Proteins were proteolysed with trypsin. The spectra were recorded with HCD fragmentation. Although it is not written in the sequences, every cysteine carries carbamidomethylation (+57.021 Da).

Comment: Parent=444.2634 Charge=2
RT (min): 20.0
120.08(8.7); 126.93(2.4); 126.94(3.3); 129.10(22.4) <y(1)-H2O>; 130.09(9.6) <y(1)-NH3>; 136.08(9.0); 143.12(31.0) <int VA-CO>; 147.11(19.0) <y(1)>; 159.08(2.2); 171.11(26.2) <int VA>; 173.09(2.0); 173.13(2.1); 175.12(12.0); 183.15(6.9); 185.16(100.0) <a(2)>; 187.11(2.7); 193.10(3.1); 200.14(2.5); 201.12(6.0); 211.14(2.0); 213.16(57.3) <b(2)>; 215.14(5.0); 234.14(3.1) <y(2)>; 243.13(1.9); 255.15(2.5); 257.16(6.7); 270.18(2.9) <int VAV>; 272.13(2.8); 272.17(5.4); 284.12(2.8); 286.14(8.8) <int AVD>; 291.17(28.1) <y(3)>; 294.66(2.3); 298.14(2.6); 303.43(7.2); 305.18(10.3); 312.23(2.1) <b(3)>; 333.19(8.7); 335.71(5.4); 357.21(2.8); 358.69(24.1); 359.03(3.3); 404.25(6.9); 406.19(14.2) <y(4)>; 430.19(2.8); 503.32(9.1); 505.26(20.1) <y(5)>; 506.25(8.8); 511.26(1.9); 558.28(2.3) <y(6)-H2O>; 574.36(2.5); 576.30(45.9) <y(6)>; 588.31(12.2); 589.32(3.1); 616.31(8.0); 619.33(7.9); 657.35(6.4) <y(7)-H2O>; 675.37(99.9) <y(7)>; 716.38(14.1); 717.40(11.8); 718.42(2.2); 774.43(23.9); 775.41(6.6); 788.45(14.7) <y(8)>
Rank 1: VLVAVDGSK - 99%
Molecular formula: C39H70N10O13
Calculated mass: 886.5124 Da
Precursor mass error: -0.2 ppm
Matched intensity: 65%
Cleavages seen: 8 of 8
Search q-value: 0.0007
Order not shown by the fragments: none